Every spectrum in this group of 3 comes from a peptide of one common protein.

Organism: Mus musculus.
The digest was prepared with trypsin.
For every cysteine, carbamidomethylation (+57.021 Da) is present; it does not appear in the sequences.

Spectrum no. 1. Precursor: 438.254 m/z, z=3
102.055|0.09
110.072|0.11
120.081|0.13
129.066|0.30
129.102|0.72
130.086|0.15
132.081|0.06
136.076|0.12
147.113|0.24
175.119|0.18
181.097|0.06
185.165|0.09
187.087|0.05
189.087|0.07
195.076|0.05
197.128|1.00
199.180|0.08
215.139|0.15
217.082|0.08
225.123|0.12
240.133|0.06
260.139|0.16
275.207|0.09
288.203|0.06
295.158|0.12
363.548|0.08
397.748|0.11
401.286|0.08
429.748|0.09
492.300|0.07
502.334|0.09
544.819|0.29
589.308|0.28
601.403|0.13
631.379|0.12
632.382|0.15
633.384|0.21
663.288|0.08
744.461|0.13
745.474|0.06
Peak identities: [(147.113, "y1 +K"), (275.207, "y2 +K"), (502.334, "y4 +NI"), (631.379, "y5 +E"), (744.461, "y6 +L"), (544.819, "y9^2 +SEK"), (363.548, "y9^3"), (225.123, "b2 +[Gln->pyro-Glu]-QI"), (129.102, "y1-18"), (130.086, "y1-17"), (492.300, "y8-18^2"), (197.128, "a2"), (102.055, "imm E")]
Call: [Gln->pyro-Glu]-QISEKLENIKK (prob. 99%)

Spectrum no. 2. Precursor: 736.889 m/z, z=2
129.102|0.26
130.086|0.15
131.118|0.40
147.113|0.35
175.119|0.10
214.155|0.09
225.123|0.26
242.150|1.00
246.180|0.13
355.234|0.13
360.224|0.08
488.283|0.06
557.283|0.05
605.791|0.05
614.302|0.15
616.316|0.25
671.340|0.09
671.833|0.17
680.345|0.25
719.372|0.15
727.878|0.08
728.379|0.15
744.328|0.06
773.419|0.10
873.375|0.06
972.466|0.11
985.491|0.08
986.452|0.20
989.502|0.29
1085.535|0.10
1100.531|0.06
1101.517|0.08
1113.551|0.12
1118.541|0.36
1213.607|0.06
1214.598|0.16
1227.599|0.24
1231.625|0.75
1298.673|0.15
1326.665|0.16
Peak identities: [(147.113, "y1 +K"), (246.180, "y2 +V"), (360.224, "y3 +N"), (488.283, "y4 +Q"), (773.419, "y6 +RE"), (989.502, "y8 +SE"), (1118.541, "y9 +E"), (1231.625, "y10 +L"), (616.316, "y10^2"), (680.345, "y11^2 +Q"), (242.150, "b2 +LQ"), (355.234, "b3 +L"), (985.491, "b8"), (1113.551, "b9 +Q"), (557.283, "b9^2"), (1227.599, "b10 +N"), (614.302, "b10^2"), (1326.665, "b11 +V"), (129.102, "y1-18"), (130.086, "y1-17"), (972.466, "y8-17"), (1100.531, "y9-18"), (1101.517, "y9-17"), (1213.607, "y10-18"), (1214.598, "y10-17"), (671.340, "y11-18^2"), (671.833, "y11-17^2"), (225.123, "b2-17"), (605.791, "b10-17^2"), (214.155, "a2"), (1298.673, "a11"), (727.878, "parent-18^2"), (728.379, "parent-17^2")]
Call: LQLESEREQNVK (prob. 99%)

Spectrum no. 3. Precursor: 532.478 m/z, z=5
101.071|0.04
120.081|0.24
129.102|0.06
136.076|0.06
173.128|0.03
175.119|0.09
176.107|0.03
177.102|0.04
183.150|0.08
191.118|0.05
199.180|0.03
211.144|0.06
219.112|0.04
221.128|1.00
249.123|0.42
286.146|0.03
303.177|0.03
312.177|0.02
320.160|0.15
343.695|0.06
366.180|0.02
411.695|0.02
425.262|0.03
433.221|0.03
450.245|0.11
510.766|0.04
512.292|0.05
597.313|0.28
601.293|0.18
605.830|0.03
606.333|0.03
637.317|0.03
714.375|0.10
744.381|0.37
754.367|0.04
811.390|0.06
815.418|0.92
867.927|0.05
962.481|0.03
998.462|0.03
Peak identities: [(175.119, "y1 +R"), (312.177, "y2 +H"), (425.262, "y3 +L"), (512.292, "y4 +S"), (998.462, "y8"), (637.317, "y10^2 +FK"), (754.367, "y12^2 +SF"), (811.390, "y13^2 +N"), (867.927, "y14^2 +I"), (601.293, "b5"), (714.375, "b6 +L"), (433.221, "y7-18^2"), (173.128, "a2"), (101.071, "imm Q"), (120.081, "imm F")]
Call: SIREDLPIINSFFKDDQQSLHR (prob. 99%)
Probable co-eluting peptide: TFAFFFQR (2+), giving b2 249.123, y2 303.177, b3 320.160, y3 450.245, y4 597.313, y5 744.381, y6 815.418, y7 962.481

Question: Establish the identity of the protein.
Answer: Transport and Golgi organization protein 1 homolog (Mia3, Q8BI84).